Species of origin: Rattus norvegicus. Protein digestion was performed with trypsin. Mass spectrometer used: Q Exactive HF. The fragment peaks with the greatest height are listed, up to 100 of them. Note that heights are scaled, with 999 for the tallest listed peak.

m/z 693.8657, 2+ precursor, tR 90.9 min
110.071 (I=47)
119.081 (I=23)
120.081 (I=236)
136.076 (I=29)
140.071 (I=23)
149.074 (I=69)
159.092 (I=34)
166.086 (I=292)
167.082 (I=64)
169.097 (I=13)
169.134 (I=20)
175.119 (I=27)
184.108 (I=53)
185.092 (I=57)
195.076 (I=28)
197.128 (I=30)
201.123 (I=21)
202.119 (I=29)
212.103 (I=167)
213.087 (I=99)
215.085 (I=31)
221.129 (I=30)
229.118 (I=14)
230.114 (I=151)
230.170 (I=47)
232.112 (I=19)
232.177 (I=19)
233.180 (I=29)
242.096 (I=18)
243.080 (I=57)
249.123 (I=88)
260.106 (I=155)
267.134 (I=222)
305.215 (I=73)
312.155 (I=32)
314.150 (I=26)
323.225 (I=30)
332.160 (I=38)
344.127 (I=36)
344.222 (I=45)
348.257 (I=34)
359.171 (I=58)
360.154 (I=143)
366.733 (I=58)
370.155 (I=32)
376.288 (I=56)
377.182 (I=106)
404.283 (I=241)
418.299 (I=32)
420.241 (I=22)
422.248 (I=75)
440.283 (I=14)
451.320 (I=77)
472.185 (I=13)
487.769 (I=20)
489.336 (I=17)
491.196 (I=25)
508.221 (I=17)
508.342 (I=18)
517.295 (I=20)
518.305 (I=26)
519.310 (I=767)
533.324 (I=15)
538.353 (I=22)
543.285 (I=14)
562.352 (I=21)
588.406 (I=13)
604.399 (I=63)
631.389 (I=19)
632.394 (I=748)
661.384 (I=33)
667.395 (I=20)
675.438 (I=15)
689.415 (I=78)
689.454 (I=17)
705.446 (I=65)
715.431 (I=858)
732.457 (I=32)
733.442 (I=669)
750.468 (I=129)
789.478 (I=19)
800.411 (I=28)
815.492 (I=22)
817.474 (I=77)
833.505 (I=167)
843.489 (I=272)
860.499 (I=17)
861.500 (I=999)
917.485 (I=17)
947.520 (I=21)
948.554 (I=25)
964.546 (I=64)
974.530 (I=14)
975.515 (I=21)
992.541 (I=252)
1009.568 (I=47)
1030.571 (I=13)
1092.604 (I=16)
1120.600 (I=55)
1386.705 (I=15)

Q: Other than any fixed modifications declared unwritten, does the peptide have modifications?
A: Yes, it carries a TMTpro tag on the N-terminus.

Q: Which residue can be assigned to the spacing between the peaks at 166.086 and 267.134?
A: The peaks are 101.048 apart, matching threonine (T) with residue mass 101.048.

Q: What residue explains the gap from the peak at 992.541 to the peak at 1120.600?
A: The separation is 128.059, consistent with glutamine (Q) at residue mass 128.059.

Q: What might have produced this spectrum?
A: (tmtpro)-VDLTQMQTF, 99%

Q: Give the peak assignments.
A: Imm-F at 120.081; y1 at 166.086; DL-28 internal at 201.123; TQ-28 internal at 202.119; TQ-18 internal at 212.103; DL internal at 229.118; TQ internal at 230.114; QM-28 internal at 232.112; y2-18 at 249.123; QM internal at 260.106; y2 at 267.134; cleaved tag at 305.215; a1 at 376.288; y3-18 at 377.182; b1 at 404.283; y4-18 at 508.221; b2 at 519.310; a3 at 604.399; b3 at 632.394; a4 at 705.446; b4-18 at 715.431; b4 at 733.442; a5 at 833.505; b5-18 at 843.489; b5 at 861.500; a6 at 964.546; b6-18 at 974.530; b6-17 at 975.515; b6 at 992.541; a7 at 1092.604; b7 at 1120.600

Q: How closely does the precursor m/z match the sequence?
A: The computed m/z is 693.8665; the error is therefore -1.2 ppm.

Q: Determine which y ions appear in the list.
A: y1 and y2.

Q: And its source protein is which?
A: Synaptotagmin-7 (Syt7, Q62747), residues 245 to 253.